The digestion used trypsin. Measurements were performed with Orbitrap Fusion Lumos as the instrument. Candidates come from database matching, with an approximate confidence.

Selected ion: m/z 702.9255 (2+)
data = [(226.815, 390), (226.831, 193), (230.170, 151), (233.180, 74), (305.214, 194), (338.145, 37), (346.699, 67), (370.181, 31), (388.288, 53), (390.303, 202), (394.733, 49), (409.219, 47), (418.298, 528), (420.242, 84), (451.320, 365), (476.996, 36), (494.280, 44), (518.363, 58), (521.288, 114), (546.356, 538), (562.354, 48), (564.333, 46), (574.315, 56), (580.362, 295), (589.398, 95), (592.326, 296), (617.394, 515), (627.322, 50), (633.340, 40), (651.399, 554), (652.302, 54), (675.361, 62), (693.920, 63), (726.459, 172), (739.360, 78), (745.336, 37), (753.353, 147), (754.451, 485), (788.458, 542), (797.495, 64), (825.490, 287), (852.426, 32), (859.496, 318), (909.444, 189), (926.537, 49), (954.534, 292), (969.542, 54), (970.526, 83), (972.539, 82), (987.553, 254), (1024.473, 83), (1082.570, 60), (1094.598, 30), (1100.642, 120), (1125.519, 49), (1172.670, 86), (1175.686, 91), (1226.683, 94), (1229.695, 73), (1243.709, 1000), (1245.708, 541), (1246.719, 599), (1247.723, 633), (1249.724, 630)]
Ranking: {"[+304.2071]-LQAHAEK[+304.2071]": 0.99}
PTMs: a TMTpro tag on the N-terminus and a TMTpro tag on K7; Monoisotopic mass: 1403.8382 Da; Cleavages seen: 6 of 6; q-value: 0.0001
Ion assignments:
305.21 → whole tag
338.15 → int. HAE
390.30 → a1
394.73 → y4^2
418.30 → b1
451.32 → y1
494.28 → y6^2
518.36 → a2
546.36 → b2
562.35 → y2-18
580.36 → y2
589.40 → a3
617.39 → b3
651.40 → y3
693.92 → p-18^2
726.46 → a4
754.45 → b4
788.46 → y4
797.50 → a5
825.49 → b5
859.50 → y5
926.54 → a6
954.53 → b6
969.54 → y6-18
970.53 → y6-17
987.55 → y6
Looks chimeric with: [+304.2071]-DTAM[+15.9949]QNTDGVTNEAYR (3+), giving y3 409.22, b2 521.29, b3 592.33, y5 652.30, b4 739.36, y6 753.35, y7 852.43, y8 909.44, y9 1024.47, y10 1125.52